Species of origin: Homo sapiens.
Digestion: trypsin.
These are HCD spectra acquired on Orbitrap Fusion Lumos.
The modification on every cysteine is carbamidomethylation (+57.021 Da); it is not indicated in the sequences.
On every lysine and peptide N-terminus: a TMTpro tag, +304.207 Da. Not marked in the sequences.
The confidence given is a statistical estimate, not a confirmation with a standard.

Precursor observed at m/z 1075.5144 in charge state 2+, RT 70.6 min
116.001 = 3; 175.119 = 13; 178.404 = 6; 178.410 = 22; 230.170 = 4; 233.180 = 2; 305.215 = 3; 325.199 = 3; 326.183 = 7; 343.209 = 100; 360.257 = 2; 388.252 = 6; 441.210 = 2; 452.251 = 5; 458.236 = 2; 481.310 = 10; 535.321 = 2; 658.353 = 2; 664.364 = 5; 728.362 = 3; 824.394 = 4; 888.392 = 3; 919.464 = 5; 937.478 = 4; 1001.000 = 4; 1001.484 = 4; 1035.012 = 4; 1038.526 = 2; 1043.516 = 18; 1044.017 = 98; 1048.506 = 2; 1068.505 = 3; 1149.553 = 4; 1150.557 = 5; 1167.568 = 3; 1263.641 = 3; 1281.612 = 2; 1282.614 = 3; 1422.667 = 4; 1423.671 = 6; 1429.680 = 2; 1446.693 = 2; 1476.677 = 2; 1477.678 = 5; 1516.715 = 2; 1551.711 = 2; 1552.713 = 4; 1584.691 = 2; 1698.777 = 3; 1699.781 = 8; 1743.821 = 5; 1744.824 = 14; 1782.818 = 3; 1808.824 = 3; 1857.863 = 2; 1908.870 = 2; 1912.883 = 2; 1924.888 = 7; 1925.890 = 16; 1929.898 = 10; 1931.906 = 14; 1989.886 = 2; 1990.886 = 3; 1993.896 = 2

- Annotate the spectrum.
  y(1) +R = 175.119, y(3) +PA = 343.209, y(4) +D = 458.236, y(6) +SI = 658.353, y(8) +NF = 919.464, y(9) +E = 1048.506, y(10) +T = 1149.553, y(12) +CI = 1422.667, y(13) +E = 1551.711, y(14) +F = 1698.777, b(1) +M[Oxidation] = 452.251, b(3) +FE = 728.362, b(4) +C = 888.392, b(5) +I = 1001.484, y(3)-H2O = 325.199, y(3)-NH3 = 326.183, y(4)-NH3 = 441.210, b(2)-CH4SO = 535.321, b(3)-CH4SO = 664.364, b(4)-CH4SO = 824.394, b(5)-CH4SO = 937.478, b(6)-CH4SO = 1038.526, b(7)-CH4SO = 1167.568, b(8)-CH4SO = 1281.612, b(12)-CH4SO = 1743.821, p-CH4SO^2+ = 1043.516, whole tag = 305.215, y(10) M+1 = 1150.557, b(8)-CH4SO M+1 = 1282.614, y(12) M+1 = 1423.671, y(13) M+1 = 1552.713

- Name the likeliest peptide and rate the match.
  #1 M[Oxidation]FECITENFSIDPAR | very strong, 99%

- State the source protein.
  Bargin (BARGIN, Q6ZT62), residues 599 to 613; number of other genes with the same peptide: 1.

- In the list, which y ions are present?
  y1, y3, y4, y6, y8, y9, y10, y12, y13 and y14.

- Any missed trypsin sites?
  Missed cleavages: none.